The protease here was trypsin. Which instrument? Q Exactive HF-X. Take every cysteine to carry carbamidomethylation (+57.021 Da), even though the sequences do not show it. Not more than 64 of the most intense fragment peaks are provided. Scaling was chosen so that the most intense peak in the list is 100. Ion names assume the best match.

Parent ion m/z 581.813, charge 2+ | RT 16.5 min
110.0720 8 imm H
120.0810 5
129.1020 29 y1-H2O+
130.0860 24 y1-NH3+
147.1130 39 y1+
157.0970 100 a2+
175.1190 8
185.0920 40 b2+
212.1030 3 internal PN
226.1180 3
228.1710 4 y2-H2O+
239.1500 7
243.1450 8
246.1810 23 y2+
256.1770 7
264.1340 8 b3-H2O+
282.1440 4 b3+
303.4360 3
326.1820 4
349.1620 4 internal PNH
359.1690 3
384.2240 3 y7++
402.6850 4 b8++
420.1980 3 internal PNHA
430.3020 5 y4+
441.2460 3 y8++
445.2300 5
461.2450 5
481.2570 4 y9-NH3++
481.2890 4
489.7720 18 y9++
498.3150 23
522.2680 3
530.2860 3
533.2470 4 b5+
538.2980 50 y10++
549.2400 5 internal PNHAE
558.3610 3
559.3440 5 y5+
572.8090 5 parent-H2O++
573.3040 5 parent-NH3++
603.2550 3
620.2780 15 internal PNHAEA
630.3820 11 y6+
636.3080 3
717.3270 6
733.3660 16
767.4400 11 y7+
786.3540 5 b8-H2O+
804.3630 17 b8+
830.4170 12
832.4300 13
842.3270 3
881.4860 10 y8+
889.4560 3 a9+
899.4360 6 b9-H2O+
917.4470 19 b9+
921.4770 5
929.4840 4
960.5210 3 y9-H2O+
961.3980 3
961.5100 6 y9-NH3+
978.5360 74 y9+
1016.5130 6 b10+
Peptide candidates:
1. SPPNHAEAIVK [very high, 99%]
Mods: none | Elemental formula: C51H83N15O16 | Cleavages seen: 10 of 10 | Cleavage: one end was not made by the enzyme | Residues the ladder does not order: none